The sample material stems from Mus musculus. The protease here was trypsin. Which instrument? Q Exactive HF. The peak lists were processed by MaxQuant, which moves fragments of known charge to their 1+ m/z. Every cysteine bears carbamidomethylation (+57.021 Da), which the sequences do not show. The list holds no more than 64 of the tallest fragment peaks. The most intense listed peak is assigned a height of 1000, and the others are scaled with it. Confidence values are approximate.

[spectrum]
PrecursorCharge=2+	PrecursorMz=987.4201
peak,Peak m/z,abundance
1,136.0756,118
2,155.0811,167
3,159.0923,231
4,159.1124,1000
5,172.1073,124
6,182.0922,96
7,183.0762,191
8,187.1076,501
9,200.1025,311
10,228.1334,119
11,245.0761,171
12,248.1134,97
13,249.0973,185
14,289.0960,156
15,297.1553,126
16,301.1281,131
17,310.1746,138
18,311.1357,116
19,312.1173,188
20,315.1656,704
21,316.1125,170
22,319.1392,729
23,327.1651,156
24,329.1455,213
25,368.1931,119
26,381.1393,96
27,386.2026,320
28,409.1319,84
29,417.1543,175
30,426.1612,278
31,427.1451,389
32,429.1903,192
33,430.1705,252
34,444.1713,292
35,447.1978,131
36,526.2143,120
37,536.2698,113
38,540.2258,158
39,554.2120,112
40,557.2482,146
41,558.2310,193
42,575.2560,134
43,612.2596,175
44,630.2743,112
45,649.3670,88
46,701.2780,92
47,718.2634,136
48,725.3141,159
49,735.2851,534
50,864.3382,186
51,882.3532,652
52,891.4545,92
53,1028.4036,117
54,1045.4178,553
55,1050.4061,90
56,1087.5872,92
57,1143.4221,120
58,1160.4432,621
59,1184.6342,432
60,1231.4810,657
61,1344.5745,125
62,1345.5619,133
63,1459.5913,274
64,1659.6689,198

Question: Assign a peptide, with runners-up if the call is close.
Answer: SVQAEDLADYFCQQHY
Probability correct: 0.99

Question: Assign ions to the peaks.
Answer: 319.1392 (y2) | 447.1978 (y3) | 575.2560 (y4) | 735.2851 (y5) | 882.3532 (y6) | 1045.4178 (y7) | 1160.4432 (y8) | 1231.4810 (y9) | 1344.5745 (y10) | 1459.5913 (y11) | 1659.6689 (y13) | 187.1076 (b2) | 315.1656 (b3) | 386.2026 (b4) | 630.2743 (b6) | 301.1281 (y2-H2O) | 429.1903 (y3-H2O) | 430.1705 (y3-NH3) | 557.2482 (y4-H2O) | 558.2310 (y4-NH3) | 718.2634 (y5-NH3) | 1143.4221 (y8-NH3) | 297.1553 (b3-H2O) | 368.1931 (b4-H2O) | 612.2596 (b6-H2O) | 159.1124 (a2) | 172.1073 (internal QA-CO) | 200.1025 (internal QA) | 228.1334 (internal VQ) | 245.0761 (internal ED) | 289.0960 (internal CQ) | 311.1357 (internal YF) | 316.1125 (internal AED) | 329.1455 (internal QAE) | 417.1543 (internal CQQ) | 444.1713 (internal QAED) | 554.2120 (internal CQQH) | 136.0756 (Imm-Y)

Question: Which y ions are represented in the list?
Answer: y2, y3, y4, y5, y6, y7, y8, y9, y10, y11 and y13.

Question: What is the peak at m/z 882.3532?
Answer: The ion y6 gives the peak at m/z 882.3532; it corresponds to the last 6 residues (FCQQHY), charge 1+.

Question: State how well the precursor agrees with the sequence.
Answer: The error is -0.3 ppm, given a calculated m/z of 987.4203.